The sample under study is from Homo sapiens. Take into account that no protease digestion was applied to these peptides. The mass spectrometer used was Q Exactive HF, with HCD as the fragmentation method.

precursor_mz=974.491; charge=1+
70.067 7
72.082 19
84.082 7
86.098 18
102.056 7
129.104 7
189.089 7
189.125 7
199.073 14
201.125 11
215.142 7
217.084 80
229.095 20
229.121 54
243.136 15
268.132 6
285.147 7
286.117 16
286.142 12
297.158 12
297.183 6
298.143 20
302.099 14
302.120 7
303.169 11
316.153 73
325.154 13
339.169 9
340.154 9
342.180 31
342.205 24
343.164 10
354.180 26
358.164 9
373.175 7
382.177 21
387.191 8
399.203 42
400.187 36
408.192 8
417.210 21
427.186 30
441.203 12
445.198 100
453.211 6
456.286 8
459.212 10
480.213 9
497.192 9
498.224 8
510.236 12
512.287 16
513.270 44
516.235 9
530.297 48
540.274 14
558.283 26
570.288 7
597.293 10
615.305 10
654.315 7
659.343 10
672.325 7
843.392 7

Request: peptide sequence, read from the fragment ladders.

Charge 1+ and m/z 974.491 put the neutral mass of the precursor at 973.484 Da.

y series (read from the C-terminus; start 19.018, water plus a proton):
y2 189.125: +170.107 = a gap (could be A + V, or G + L/I, in either order)
y3 303.169: +114.044 = N
y ion 417.210: +114.041 = tentatively N, or G + G
y ion 530.297: +113.087 = L/I
y ion 659.343: +129.046 = E
From the final y ion to the full peptide (MH+): 315.15 = a gap, left open

The b series is read from the N-terminus and starts from a proton (1.007):
b2 217.084: +216.077 = a gap (could be C + L/I, or D + T, or E + S, in either order)
b3 316.153: +99.069 = V
b4 445.198: +129.045 = E
b5 558.283: +113.085 = L/I
b6 615.305: +57.022 = G
b7 672.325: +57.020 = G
b9 843.392: +171.067 = a gap (could be G + N, in either order)
What remains between the final b ion and the whole peptide (MH+, less water)? 113.09 = L/I

From b 843.392, y 189.125 and the neutral mass: 57.02 = G

These singly charged ions give only part of the sequence: {216.077}VELGGNGL. Read L as L or I.

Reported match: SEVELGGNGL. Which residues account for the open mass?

216.077: SE, 216.075 by calculation
Total: 973.472 Da calculated, 973.484 Da from the precursor.

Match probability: 99%
Peak annotations:
m/z 72.082: imm(V)
m/z 86.098: imm(L/I)
m/z 102.056: imm(E)
m/z 189.089: a2
m/z 189.125: y2
m/z 201.125: int EV-CO
m/z 215.142: int EL-CO
m/z 217.084: b2
m/z 229.095: int GGN
m/z 229.121: int EV
m/z 243.136: int EL
m/z 286.117: int GGNG
m/z 303.169: y3
m/z 316.153: b3
m/z 340.154: int EVE-H2O
m/z 342.180: y4-H2O
m/z 342.205: int VEL
m/z 358.164: int EVE
m/z 400.187: y5-NH3
m/z 417.210: y5
m/z 445.198: b4
m/z 513.270: y6-NH3
m/z 530.297: y6
m/z 540.274: b5-H2O
m/z 558.283: b5
m/z 597.293: b6-H2O
m/z 615.305: b6
m/z 654.315: b7-H2O
m/z 659.343: y7
m/z 672.325: b7
m/z 843.392: b9